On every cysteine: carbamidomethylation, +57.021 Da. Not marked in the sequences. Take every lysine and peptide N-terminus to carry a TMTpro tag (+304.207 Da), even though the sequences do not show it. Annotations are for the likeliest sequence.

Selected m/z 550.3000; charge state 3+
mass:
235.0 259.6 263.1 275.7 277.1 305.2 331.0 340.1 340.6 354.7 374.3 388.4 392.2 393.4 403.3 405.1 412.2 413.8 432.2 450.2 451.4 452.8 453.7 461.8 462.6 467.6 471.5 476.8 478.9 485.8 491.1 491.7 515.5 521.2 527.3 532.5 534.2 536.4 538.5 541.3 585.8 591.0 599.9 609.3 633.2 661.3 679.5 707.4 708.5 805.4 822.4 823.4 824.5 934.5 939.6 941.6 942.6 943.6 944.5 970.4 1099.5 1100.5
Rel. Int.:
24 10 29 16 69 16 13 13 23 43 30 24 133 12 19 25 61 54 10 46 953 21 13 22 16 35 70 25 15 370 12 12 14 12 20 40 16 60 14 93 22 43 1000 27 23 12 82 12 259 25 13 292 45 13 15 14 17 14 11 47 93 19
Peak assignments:
  451.4 y1+ +K
  679.5 y3+ +EV
  413.8 y4++ +F
  941.6 y5+ +D
  471.5 y5++
  392.2 b1+ +S
  609.3 b3+ +CG
  708.5 b4+ +V
  354.7 b4++
  823.4 b5+ +D
  412.2 b5++
  970.4 b6+ +F
  485.8 b6++
  1099.5 b7+ +E
  599.9 b8++ +V
  805.4 b5-H2O+
  476.8 b6-H2O++
  541.3 b7-H2O++
  591.0 b8-H2O++
  393.4 b1+ isotope
  824.5 b5+ isotope
  1100.5 b7+ isotope
Top hit: SCGVDFEVK
Assignment confidence: 0.99
Other candidates: n/a
Formula: C60[13C]14H119N13[15N]4O22S
Calculated monoisotopic mass: 1647.8787 Da
Precursor error: -0.3 ppm
Intensity explained: 82%
Precursor neutral mass: 1647.878 Da
Order not shown by the fragments: C2-G3

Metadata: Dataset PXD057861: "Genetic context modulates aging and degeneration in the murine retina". The sample was prepared from Mus musculus. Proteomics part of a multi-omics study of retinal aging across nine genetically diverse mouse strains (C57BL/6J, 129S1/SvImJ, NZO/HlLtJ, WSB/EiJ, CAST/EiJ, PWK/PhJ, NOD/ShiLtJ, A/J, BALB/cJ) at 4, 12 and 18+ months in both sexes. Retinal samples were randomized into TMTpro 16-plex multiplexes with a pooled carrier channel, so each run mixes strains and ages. The digest was prepared with trypsin. Instrument: Orbitrap Eclipse (fragmentation by CID). MS2 resolution: low (0.5 m/z tolerance).